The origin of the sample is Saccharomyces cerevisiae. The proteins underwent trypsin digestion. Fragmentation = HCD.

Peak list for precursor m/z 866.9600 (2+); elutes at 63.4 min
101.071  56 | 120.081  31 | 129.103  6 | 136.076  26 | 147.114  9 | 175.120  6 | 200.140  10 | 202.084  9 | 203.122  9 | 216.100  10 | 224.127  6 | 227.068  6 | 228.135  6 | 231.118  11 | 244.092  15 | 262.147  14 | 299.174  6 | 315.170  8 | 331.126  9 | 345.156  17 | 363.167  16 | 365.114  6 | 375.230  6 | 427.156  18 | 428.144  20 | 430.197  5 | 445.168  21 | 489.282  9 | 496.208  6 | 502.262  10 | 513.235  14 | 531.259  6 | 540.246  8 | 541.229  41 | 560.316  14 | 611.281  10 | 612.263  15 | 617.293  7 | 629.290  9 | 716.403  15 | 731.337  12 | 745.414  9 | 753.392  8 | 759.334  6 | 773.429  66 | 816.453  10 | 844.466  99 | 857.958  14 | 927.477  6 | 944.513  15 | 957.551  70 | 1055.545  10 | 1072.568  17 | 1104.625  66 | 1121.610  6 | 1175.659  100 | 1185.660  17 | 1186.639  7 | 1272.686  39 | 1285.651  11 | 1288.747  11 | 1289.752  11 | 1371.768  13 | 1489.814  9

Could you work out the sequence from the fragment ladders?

The uncharged mass of the precursor at m/z 866.9600 (2+) is 1731.905 Da.

Starting from water plus a proton (19.018), the y series reads from the C-terminus:
y1 175.120: +156.102 = R
y2 262.147: +87.027 = S
y? 489.282: +227.135 = a gap, perhaps A + R, or L/I + N, or Q + V
y? 560.316: +71.034 = A
y? 716.403: +156.087 = a gap, perhaps R, or G + V
y? 773.429: +57.026 = G
y? 844.466: +71.037 = A
y? 957.551: +113.085 = L/I
y? 1104.625: +147.074 = F
y? 1175.659: +71.034 = A
y? 1288.747: +113.088 = L/I
y? 1489.814: +201.067 = a gap, perhaps N + S
Remaining mass between the last y ion and MH+: 243.10 = a gap, perhaps D + Q, or E + N, or G + W

Take a proton (1.007) as the start and read the b series from the N-terminus:
b2 244.092: +243.085 = a gap, perhaps D + Q, or E + N, or G + W
b3 331.126: +87.034 = S
b4 445.168: +114.042 = N
b6 629.290: +184.122 = a gap, perhaps A + L/I

Together the steps give (243.085 Da)SNLAFLAG(156.087 Da)A(227.135 Da)SR, with each open stretch written as its mass. L stands for leucine or isoleucine, which have the same mass.

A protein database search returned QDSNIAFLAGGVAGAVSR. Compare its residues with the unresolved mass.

243.085 = QD (calculated 243.086)
156.087 = GV (calculated 156.090)
227.135 = GAV (calculated 227.127)
Its calculated mass is 1731.890 Da, and the precursor gives 1731.905.

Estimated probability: 0.99
Peak assignments: 175.120 y1, 262.147 y2, 489.282 y5, 560.316 y6, 716.403 y8, 773.429 y9, 844.466 y10, 957.551 y11, 1104.625 y12, 1175.659 y13, 1288.747 y14, 1489.814 y16, 745.414 y16++, 244.092 b2, 331.126 b3, 445.168 b4, 629.290 b6, 227.068 b2-NH3, 427.156 b4-H2O, 428.144 b4-NH3, 540.246 b5-H2O, 541.229 b5-NH3, 611.281 b6-H2O, 612.263 b6-NH3, 759.334 b7-NH3, 101.071 a1, 216.100 a2, 857.958 precursor-H2O++, 200.140 int NI-CO, 202.084 int SN, 228.135 int NI, 299.174 int NIA, 315.170 int SNI, 430.197 int DSNI, 120.081 imm(F), 1289.752 y14 13C